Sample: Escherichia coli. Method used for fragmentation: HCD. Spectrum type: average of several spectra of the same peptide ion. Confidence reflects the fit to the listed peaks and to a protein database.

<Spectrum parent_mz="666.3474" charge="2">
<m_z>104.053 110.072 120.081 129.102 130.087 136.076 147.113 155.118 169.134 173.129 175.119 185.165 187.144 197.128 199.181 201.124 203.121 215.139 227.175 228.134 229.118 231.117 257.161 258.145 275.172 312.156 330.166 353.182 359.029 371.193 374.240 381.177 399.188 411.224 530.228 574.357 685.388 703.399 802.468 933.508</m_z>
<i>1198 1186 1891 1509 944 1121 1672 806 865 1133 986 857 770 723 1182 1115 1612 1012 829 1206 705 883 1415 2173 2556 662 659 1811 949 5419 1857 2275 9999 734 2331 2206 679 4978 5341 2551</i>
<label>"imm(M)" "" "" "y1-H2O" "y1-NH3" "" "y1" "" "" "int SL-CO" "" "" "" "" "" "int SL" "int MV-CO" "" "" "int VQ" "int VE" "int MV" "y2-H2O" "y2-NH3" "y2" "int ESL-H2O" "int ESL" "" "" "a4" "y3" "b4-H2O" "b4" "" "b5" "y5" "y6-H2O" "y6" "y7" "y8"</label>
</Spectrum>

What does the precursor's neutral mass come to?
First m/z − 1.00728, then × 2: 1330.680 Da.

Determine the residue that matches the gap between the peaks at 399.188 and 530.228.
A residue mass of 131.040, that of methionine (M), matches the observed gap of 131.040.

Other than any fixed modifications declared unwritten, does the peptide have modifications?
Reportable modification: yes; cyclisation to pyroglutamate on Q1.

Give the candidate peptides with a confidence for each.
Q[Gln->pyro-Glu]SSLMVESLVQK
How sure: confident, 99%

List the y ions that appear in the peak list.
y1, y2, y3, y5, y6, y7 and y8.

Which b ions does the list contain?
b4 and b5.

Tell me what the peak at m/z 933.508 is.
The signal at m/z 933.508 is annotated y8: the last 8 residues (MVESLVQK), charge 1+.

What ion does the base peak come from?
m/z 399.188: b4, the first 4 residues (QSSL), charge 1+.